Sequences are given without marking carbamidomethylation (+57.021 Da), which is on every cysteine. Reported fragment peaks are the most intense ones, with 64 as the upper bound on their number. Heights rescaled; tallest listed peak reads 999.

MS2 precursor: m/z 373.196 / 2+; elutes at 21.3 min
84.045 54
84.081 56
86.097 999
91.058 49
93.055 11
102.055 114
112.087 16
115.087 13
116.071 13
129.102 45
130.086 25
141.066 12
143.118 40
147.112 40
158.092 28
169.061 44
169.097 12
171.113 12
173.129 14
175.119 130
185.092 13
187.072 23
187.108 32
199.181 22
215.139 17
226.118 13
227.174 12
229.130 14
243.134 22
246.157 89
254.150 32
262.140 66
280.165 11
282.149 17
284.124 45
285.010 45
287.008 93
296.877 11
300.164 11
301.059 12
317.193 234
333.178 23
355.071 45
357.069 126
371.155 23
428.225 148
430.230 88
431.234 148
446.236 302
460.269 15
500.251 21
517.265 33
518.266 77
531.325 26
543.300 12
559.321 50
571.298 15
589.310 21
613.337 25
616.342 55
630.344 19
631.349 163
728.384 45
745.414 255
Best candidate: EGLEAAR (confidence 99%)
Modifications: none
Elemental formula: C30H52N10O12
Calculated mass: 744.3766 Da
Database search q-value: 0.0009
Protein: Betaine--homocysteine S-methyltransferase 1 (BHMT, Q93088)
Location: 233-239
Precursor neutral mass: 744.377 Da
Order not shown by the fragments: none
Interpreted peaks: {"175.119": "y1+", "246.157": "y2+", "317.193": "y3+", "446.236": "y4+", "559.321": "y5+", "280.165": "y5++", "616.342": "y6+", "187.072": "b2+", "158.092": "y1-NH3+", "229.130": "y2-NH3+", "300.164": "y3-NH3+", "428.225": "y4-H2O+", "169.061": "b2-H2O+", "282.149": "b3-H2O+", "102.055": "a1+", "143.118": "int GL-CO", "171.113": "int GL", "215.139": "int LE-CO", "243.134": "int LE", "84.045": "immonium E-H2O", "86.097": "immonium L/I", "112.087": "immonium R-NH3"}

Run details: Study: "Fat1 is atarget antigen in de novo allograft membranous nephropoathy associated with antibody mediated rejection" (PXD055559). Taxonomy: Homo sapiens. Conditions of this sample: material: kidney allograft glomeruli (laser-microdissected, FFPE). Proteins were proteolysed with trypsin. Run on Q Exactive.